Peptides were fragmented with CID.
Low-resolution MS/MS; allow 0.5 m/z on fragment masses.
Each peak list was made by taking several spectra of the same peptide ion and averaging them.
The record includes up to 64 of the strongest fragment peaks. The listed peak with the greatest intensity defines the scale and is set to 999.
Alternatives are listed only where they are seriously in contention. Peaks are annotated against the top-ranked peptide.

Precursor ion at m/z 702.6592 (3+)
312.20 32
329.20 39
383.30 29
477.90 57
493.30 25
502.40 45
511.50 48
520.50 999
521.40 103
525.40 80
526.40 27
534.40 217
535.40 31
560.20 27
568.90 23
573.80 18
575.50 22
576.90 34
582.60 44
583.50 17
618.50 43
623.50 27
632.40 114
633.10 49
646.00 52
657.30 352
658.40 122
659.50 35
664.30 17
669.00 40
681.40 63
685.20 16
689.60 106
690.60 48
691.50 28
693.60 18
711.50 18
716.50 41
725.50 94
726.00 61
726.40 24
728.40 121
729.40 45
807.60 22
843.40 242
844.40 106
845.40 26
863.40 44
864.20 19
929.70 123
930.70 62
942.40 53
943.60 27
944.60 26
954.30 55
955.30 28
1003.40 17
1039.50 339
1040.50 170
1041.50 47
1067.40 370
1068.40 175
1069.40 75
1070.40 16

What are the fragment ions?
y4+	560.20
y5+	657.30
y6+	728.40
y7+	843.40
y8+	942.40
y9+	1039.50
y9++	520.50
y10++	576.90
y14++	807.60
y16++	929.70
b8+	954.30
b9+	1067.40
b9++	534.40
b12++	689.60
b9-H2O++	525.40
b11++ or y11-H2O++	632.40
y5+ isotope	658.40
y6+ isotope	729.40
y7+ isotope	844.40
y8+ isotope	943.60
b8+ isotope	955.30
y9+ isotope	1040.50
b9+ isotope	1068.40

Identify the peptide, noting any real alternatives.
- TM[Oxidation]DEM[Oxidation]GKEIPVDAPWQAR	confident

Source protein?
Amine oxidase [flavin-containing] A (Maoa, P21396), residues 130 to 147.

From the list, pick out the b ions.
b8, b9 and b12.

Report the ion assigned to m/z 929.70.
Peak m/z 929.70 -> y16++: the last 16 residues (DEMGKEIPVDAPWQAR), charge 2+.